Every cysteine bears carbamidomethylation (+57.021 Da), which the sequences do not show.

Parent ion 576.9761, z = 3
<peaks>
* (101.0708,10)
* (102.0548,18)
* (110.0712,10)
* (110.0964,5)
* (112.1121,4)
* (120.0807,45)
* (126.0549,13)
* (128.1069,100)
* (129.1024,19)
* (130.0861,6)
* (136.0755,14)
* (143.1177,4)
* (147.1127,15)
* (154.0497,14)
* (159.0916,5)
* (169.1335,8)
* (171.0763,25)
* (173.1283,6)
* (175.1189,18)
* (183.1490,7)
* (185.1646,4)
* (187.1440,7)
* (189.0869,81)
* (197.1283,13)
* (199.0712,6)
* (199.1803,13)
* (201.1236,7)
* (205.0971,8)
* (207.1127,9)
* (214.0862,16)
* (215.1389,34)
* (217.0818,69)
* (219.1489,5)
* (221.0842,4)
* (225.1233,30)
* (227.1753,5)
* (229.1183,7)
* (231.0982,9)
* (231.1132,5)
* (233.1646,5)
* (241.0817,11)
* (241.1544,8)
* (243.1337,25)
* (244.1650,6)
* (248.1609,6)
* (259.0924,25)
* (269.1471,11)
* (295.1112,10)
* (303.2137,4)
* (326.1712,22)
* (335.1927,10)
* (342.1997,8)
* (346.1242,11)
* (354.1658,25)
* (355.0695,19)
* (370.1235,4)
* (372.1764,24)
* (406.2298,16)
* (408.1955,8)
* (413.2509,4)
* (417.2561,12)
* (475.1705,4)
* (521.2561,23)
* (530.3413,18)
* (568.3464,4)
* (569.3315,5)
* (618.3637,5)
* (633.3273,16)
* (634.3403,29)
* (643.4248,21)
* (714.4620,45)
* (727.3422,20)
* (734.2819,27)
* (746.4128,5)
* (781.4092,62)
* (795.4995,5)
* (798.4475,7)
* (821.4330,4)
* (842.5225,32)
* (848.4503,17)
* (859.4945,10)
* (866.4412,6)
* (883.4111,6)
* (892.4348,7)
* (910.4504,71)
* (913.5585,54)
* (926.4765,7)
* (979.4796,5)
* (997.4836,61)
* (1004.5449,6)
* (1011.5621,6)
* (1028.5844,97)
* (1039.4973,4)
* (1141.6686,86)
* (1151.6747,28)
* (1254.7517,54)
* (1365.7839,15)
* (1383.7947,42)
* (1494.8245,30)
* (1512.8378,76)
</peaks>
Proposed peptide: SQ[Deamidated]EELLDAQALLNKR - near certain
Molecular formula: C73H125N21O27
Theoretical neutral mass: 1727.9054 Da
Precursor error: +0.6 ppm
Bond coverage: 13 of 14
Observed mass: 1727.906 Da
Assigned peaks:
  175.1189 y1
  303.2137 y2
  417.2561 y3
  530.3413 y4
  643.4248 y5
  714.4620 y6
  842.5225 y7
  913.5585 y8
  1028.5844 y9
  1141.6686 y10
  1254.7517 y11
  1383.7947 y12
  1512.8378 y13
  217.0818 b2
  346.1242 b3
  475.1705 b4
  413.2509 y7-NH3(2+)
  1011.5621 y9-NH3
  1365.7839 y12-H2O
  1494.8245 y13-H2O
  199.0712 b2-H2O
  189.0869 a2
  199.1803 LL-CO internal
  201.1236 LD-CO internal
  215.1389 EL-CO internal
  225.1233 EL-H2O internal
  227.1753 LL internal
  229.1183 LD internal
  231.0982 Q[Deamidated]E-CO internal
  241.0817 Q[Deamidated]E-H2O internal
  243.1337 EL internal
  259.0924 Q[Deamidated]E internal
  342.1997 LLD internal
  354.1658 EEL-H2O internal
  372.1764 EEL internal
  101.0708 imm. Q
  102.0548 imm. E

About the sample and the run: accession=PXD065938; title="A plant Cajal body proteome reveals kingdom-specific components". Taxon: Nicotiana benthamiana. Sample details: material: leaf nuclear fractions and isolated Cajal bodies; extract: fluorescence-activated sorted nuclei and particles, crosslink reversed; method: label-free, Orbitrap Exploris 480, top20 HCD; pooled peak list. Peptides were produced with trypsin as the protease. Peaks come from MaxQuant's processed lists, in which most multiply charged fragments are given as 1+.